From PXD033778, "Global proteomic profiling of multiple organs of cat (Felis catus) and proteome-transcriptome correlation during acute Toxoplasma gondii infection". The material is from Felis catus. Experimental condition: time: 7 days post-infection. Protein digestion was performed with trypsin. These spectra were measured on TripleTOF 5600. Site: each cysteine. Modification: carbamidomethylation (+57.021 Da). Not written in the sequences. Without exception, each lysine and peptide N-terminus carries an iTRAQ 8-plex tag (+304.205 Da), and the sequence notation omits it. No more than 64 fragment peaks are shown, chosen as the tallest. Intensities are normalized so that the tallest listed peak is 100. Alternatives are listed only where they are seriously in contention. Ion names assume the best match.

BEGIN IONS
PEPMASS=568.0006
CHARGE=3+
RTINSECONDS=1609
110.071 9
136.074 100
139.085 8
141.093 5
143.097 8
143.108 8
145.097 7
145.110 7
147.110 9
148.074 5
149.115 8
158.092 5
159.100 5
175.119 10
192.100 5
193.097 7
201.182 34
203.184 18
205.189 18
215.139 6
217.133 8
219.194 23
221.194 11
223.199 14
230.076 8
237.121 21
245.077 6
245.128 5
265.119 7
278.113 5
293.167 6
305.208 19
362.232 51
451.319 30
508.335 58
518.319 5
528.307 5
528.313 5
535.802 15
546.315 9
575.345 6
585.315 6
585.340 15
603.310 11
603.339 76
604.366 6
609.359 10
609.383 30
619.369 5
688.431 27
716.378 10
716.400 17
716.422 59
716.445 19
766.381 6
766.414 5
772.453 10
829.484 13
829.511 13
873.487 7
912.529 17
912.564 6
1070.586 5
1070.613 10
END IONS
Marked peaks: 136.074 is imm Y, 215.139 is internal-LT, 237.121 is internal-TY-CO, 265.119 is internal-TY, 362.232 is b1, 451.319 is y1, 508.335 is y2, 518.319 is a3, 528.307 is b3-H2O, 546.315 is b3, 575.345 is a4, 585.315 is b4-H2O, 603.339 is b4, 609.383 is y3, 688.431 is a5, 716.422 is b5, 772.453 is y4, 829.511 is b6, 873.487 is y5, 912.529 is b7-H2O
Best hit: GPSGLLTYTGK - 99%
Modified residues: only the fixed ones
Chemical formula: C63[13C]14H128N18[15N]2O22
Error: -7.2 ppm
Share of listed intensity explained: 56%
Bond coverage: 9 of 10
Protein: NADH-cytochrome b5 reductase (CYB5R1, A0ABI7XJ57)
Position in protein: 148-158
Organism: Felis catus
Neutral mass: 1700.980 Da